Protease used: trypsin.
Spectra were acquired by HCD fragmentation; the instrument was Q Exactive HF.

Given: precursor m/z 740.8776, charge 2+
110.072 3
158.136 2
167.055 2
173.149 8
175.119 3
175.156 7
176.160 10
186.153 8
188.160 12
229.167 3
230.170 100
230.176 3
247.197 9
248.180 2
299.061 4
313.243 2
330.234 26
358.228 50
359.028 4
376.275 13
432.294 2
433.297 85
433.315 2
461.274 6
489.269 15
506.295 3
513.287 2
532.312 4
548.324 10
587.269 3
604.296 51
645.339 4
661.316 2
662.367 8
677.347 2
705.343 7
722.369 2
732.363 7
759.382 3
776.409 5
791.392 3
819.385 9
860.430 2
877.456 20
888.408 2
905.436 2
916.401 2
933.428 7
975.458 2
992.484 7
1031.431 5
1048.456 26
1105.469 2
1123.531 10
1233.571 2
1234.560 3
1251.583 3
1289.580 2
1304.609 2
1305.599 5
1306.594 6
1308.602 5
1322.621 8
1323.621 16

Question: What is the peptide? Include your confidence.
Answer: [+229.1629]-QMDTNNDGK[+229.1629] - high

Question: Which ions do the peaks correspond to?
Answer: 230.170 is whole tag, 433.297 is y2, 604.296 is b3, 358.228 is b1, 330.234 is a1, 1048.456 is b7, 877.456 is y6, 489.269 is b2, 376.275 is y1, 1123.531 is y8, 548.324 is y3, 819.385 is b5, 662.367 is y4, 705.343 is b4, 933.428 is b6, 732.363 is p-17^2+, 992.484 is y7, 461.274 is a2, 1031.431 is b7-17, 776.409 is y5, 645.339 is y4-17, 791.392 is a5, 759.382 is y5-17, 587.269 is b3-17, 975.458 is y7-17, 677.347 is a4, 1105.469 is b8, 905.436 is a6, 916.401 is b6-17, 860.430 is y6-17

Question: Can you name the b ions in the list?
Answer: b1, b2, b3, b4, b5, b6, b7 and b8.

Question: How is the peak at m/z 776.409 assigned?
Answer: Peak m/z 776.409 -> y5: the last 5 residues (NNDGK), charge 1+.

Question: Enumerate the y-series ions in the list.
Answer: y1, y2, y3, y4, y5, y6, y7 and y8.